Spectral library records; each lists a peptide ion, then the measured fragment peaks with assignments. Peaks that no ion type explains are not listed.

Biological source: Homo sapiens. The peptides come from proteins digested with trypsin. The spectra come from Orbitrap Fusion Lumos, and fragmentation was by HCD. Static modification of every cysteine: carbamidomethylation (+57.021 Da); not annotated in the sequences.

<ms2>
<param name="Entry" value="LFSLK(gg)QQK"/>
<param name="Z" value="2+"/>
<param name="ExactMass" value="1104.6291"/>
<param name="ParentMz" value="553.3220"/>
<MZ>120.0802 129.1016 130.0858 147.1123 233.1645 261.1591 275.1736 330.1812 348.1913 385.2197 386.2039 403.2299 496.7859 497.2827 544.8102 645.3677 758.4470 828.4606 845.4854 992.5508</MZ>
<ab>39 10 7 14 67 19 4 5 6 6 7 7 7 7 15 23 14 9 100 15</ab>
<annotation>"imm F" "y1-H2O" "y1-NH3" "y1" "a2" "b2" "y2" "b3-H2O" "b3" "y3-H2O" "y3-NH3" "y3" "y7++" "y7++ 13C" "p-NH3++" "y4" "y5" "y6-NH3" "y6" "y7"</annotation>
</ms2>
ID confidence: 99%

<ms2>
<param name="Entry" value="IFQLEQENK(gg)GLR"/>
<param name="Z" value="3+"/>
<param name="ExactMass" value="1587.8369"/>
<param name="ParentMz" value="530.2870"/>
<MZ>175.1192 233.1646 261.1590 276.1339 345.2242 389.2183 535.2754 655.8455 701.4066 830.4417 958.5027 1087.5403 1200.6221 1201.6288</MZ>
<ab>32 100 36 56 51 28 38 94 38 61 63 54 32 37</ab>
<annotation>"y1" "a2" "b2" "FQ internal" "y3" "b3" "y8-H2O++" "y10-H2O++" "y5" "y6" "y7" "y8" "y9" "y9 13C"</annotation>
</ms2>
ID confidence: 99%

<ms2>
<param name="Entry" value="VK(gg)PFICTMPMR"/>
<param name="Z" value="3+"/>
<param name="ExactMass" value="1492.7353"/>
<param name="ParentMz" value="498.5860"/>
<MZ>133.0423 175.1182 202.1087 217.1325 245.1277 306.1577 342.2128 350.2117 358.2115 386.1855 403.2119 487.2664 534.2527 569.3153 586.3337 600.3479 635.3006 682.3939 699.4170 778.3066 795.3306 908.4070 960.5038</MZ>
<ab>28 20 11 14 23 5 11 6 10 19 100 8 30 6 39 5 69 8 21 4 38 6 4</ab>
<annotation>"imm C(cam)" "y1" "y3++" "PF-CO internal" "PF internal" "y2" "b2" "b5++" "PFI internal" "y3-NH3" "y3" "K(gg)PF internal" "y4" "b4-NH3" "b4" "K(gg)PFI internal" "y5" "b5-NH3" "b5" "y6-NH3" "y6" "y7" "b7"</annotation>
</ms2>
ID confidence: 98%